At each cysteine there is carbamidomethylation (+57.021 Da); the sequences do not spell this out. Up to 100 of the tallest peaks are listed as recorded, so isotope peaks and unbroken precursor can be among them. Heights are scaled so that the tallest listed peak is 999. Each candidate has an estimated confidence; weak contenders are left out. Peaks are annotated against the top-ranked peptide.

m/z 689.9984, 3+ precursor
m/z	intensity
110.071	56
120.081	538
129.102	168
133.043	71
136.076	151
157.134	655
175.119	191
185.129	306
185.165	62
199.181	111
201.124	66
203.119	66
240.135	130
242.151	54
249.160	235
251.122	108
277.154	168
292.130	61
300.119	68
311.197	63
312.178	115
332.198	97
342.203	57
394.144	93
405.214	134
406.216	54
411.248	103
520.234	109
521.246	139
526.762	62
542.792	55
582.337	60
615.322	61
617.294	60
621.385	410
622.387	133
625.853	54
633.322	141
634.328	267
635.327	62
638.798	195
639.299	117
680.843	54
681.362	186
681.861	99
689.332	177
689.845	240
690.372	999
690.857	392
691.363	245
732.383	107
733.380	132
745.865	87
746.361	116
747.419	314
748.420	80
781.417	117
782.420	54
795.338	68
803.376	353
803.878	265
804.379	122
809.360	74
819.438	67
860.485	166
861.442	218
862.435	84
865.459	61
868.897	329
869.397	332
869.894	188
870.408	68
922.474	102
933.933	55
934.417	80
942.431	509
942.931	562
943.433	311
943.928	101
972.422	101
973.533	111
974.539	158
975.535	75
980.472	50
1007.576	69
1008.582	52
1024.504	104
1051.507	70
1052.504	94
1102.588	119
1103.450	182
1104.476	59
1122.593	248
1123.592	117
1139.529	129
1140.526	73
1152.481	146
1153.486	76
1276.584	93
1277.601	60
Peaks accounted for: 175.119 y1, 312.178 y2, 411.248 y3, 621.385 y5, 311.197 y5^2+, 781.417 y6, 1024.504 y8, 1139.529 y9, 1276.584 y10, 638.798 y10^2+, 745.865 y12^2+, 803.376 y13^2+, 868.897 y14^2+, 942.431 y15^2+, 185.129 b2, 332.198 b3, 157.134 a2, 394.144 internal-FMD, 110.071 H immonium, 120.081 F immonium, 133.043 C(cam) immonium, 622.387 y5 13C, 639.299 y10^2+ 13C, 746.361 y12^2+ 13C, 782.420 y6 13C, 803.878 y13^2+ 13C, 804.379 y13^2+ 13C2, 869.397 y14^2+ 13C, 869.894 y14^2+ 13C2, 942.931 y15^2+ 13C, 943.433 y15^2+ 13C2, 943.928 y15^2+ 13C3, 1140.526 y9 13C
Peptide: ALFMDITHDNECPIVHR (99%)
Chemical formula: C89H138N26O27S2
Monoisotopic mass: 2066.9666 Da
Mass error: +3.3 ppm
Backbone bonds with an ion: 12 of 16
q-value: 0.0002
Organism: Mus musculus
Observed mass: 2066.973 Da
Stretches of unproven order: A1-L2, I6-T7, N10-E11, P13-I14

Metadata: Organism of origin: Mus musculus. Experimental condition: material: primary myoblasts; genotype: floxed control (Tnf flox); time: 2 days differentiation; extract: cytoplasmic protein fraction. Proteolysis: trypsin. The instrument in this experiment was Orbitrap Exploris 480; ions were fragmented by HCD.